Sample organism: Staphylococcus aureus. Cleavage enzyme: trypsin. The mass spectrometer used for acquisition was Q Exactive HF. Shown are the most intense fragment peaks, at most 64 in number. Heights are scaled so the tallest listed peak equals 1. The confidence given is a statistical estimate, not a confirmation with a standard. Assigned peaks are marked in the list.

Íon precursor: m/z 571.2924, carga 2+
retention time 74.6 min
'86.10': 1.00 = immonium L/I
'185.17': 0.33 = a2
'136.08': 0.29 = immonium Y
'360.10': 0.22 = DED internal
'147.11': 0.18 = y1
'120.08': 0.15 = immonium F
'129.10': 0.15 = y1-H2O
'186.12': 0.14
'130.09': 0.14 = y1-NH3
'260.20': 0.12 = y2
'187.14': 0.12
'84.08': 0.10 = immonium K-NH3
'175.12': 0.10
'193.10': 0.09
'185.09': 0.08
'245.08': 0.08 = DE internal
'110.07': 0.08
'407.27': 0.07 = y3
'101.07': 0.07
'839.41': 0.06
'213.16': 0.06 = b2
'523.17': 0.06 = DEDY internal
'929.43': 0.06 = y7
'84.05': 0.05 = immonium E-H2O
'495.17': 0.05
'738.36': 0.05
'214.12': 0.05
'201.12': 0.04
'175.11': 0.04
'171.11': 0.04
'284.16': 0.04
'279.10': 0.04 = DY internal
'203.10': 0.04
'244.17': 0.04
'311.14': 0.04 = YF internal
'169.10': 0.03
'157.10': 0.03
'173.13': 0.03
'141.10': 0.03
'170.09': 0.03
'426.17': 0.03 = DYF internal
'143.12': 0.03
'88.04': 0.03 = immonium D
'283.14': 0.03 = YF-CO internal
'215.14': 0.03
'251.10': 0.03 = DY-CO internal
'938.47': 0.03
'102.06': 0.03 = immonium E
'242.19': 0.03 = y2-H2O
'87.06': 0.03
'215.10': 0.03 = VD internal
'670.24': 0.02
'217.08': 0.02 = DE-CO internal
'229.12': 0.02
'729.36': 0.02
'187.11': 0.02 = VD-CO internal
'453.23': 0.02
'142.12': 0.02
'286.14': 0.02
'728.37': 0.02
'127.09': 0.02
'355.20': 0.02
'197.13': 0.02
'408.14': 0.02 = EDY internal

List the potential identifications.
IVDEDYFLK
Reliability: 98%